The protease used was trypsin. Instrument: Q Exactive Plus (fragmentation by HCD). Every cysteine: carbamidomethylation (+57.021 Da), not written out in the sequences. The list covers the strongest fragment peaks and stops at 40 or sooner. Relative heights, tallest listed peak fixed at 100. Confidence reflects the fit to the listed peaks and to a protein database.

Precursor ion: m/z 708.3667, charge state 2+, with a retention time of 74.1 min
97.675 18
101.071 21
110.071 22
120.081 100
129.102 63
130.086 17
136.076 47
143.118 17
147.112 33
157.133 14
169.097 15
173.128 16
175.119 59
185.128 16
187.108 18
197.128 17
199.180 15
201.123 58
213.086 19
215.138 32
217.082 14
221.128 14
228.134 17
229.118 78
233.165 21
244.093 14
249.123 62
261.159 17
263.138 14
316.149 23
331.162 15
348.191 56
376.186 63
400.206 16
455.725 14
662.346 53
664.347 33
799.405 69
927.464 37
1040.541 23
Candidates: {"DLFIQHGLTTN[+0.9840]R": "highly likely"}
Mods: deamidation on N11
Elemental formula: C62H98N18O20
Monoisotopic mass: 1414.7205 Da
Precursor error: -1.2 ppm
Backbone bonds with an ion: 6 of 11
Neutral mass: 1414.719 Da
Order not fixed by the main ion series: D1-L2, G7-N11
Labelled peaks:
97.675 18 unknown
101.071 21 imm(Q)
110.071 22 imm(H)
120.081 100 imm(F)
129.102 63 unknown
130.086 17 unknown
136.076 47 unknown
143.118 17 unknown
147.112 33 unknown
157.133 14 unknown
169.097 15 unknown
173.128 16 unknown
175.119 59 y1
185.128 16 unknown
187.108 18 unknown
197.128 17 internal LT-H2O
199.180 15 unknown
201.123 58 a2
213.086 19 unknown
215.138 32 internal LT
217.082 14 internal TN[+0.9840]
221.128 14 unknown
228.134 17 unknown
229.118 78 b2
233.165 21 internal LF-CO
244.093 14 unknown
249.123 62 unknown
261.159 17 internal LF
263.138 14 unknown
316.149 23 unknown
331.162 15 unknown
348.191 56 a3
376.186 63 b3
400.206 16 y7++
455.725 14 y8-NH3++
662.346 53 y6
664.347 33 unknown
799.405 69 y7
927.464 37 y8
1040.541 23 y9